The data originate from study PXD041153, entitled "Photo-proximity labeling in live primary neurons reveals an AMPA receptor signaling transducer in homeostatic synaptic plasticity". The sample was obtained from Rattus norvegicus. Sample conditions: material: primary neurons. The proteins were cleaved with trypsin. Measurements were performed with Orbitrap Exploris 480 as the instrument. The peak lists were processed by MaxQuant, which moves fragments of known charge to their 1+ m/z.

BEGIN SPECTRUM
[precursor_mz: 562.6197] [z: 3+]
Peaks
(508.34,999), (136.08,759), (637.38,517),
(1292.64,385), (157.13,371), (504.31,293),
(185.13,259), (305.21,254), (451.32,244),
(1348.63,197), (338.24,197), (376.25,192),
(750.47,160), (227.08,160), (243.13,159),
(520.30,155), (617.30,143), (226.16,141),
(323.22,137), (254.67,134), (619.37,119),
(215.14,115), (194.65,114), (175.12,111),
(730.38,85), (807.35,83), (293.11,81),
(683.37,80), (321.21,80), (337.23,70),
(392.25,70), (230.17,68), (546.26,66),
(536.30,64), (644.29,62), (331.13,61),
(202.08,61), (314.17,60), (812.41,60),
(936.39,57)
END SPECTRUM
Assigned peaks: 451.32 is y_1 +K[TMTpro], 226.16 is y_1(2+), 508.34 is y_2 +G, 254.67 is y_2(2+), 637.38 is y_3 +E, 750.47 is y_4 +L, 185.13 is b_2 +AL, 314.17 is b_3 +E, 644.29 is b_6 +ESN, 807.35 is b_7 +Y, 936.39 is b_8 +E, 619.37 is y_3-H2O, 157.13 is a_2, 202.08 is int SN, 215.14 is int LE-CO, 243.13 is int LE, 293.11 is int YE, 331.13 is int ESN, 136.08 is immonium Y, 305.21 is tag ion
Likeliest peptide: ALEESNYELEGK[TMTpro]
Confidence in the match: fairly confident, 90%
Lower-ranked matches: none close
Modified residues: a TMTpro tag on K12 | Formula: C67[13C]7H117N15[15N]2O27 | Monoisotopic mass: 1684.8480 Da | Precursor error: -6.4 ppm | Matched intensity: 63% | Backbone bonds with an ion: 8 of 11 | Source protein: Keratin, type I cytoskeletal 10 (KRT10, P13645) | Residues: 166-177 | Species: Homo sapiens | Residues the ladder does not order: A1-L2, E4-N6